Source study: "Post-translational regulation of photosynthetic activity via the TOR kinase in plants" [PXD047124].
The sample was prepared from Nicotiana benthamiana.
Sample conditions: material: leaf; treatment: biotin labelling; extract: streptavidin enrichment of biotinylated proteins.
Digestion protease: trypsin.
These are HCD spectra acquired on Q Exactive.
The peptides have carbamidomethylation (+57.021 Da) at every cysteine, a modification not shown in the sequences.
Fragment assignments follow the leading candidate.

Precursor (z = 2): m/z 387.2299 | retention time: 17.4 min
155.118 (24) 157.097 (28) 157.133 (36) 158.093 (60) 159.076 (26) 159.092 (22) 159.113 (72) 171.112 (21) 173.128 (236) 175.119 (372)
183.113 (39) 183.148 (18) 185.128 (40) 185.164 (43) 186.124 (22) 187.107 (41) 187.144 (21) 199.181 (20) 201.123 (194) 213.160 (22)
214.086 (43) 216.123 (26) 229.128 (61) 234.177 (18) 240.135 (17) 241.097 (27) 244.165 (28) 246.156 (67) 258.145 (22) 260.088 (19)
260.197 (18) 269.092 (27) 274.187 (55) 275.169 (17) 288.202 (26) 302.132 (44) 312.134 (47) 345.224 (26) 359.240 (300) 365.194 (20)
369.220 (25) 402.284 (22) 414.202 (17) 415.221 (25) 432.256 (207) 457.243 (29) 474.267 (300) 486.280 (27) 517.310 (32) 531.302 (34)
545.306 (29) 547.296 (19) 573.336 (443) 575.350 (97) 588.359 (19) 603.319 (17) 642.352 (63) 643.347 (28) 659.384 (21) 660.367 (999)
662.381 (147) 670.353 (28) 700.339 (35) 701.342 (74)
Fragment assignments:
IA-CO internal 157.133
y1-NH3+ 158.093
SV-CO internal 159.113
a2+ 173.128
y1+ 175.119
b2-H2O+ 183.113
IA internal 185.128
SV internal 187.107
b2+ 201.123
y2-NH3+ 229.128
y2+ 246.156
SVD internal 302.132
y3+ 359.240
b4+ 415.221
y4-NH3+ 457.243
y4+ 474.267
y5+ 573.336
y6-H2O+ 642.352
y6-NH3+ 643.347
y6+ 660.367
Candidate sequences:
#1 ISVDIAR (prob. 99%)
Modified residues: none
Formula: C33H60N10O11
Matched intensity: 69%
Backbone bonds with an ion: 6 of 6
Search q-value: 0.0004
Neutral mass: 772.445 Da
Order not shown by the fragments: none